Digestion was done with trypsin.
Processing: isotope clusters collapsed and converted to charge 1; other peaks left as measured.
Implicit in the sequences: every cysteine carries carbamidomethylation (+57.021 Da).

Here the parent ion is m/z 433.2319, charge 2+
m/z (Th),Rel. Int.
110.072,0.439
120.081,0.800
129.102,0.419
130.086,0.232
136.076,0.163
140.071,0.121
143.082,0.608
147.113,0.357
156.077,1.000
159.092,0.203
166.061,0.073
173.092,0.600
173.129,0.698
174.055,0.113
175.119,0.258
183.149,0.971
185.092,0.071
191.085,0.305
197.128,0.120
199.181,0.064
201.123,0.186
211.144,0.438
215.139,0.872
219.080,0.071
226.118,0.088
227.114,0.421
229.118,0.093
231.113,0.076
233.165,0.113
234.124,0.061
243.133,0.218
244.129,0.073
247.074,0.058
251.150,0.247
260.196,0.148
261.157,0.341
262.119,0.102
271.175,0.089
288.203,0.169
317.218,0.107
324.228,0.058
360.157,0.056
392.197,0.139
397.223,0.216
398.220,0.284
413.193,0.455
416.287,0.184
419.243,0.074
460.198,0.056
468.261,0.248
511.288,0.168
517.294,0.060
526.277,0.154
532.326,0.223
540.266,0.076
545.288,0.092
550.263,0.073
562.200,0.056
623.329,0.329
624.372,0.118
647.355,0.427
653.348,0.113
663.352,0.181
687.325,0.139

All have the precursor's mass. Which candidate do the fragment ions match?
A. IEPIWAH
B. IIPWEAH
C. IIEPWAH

Answer A: IEPIWAH. Matches (b and y ions) = 6 for A, 3 for B and 3 for C.

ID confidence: 0.98
Fragment annotation: 110.072 = imm. H; 156.077 = y(1); 159.092 = imm. W; 215.139 = a(2); 227.114 = y(2); 243.133 = b(2); 397.223 = int(PIW); 413.193 = y(3); 468.261 = int(PIWA); 526.277 = y(4); 623.329 = y(5)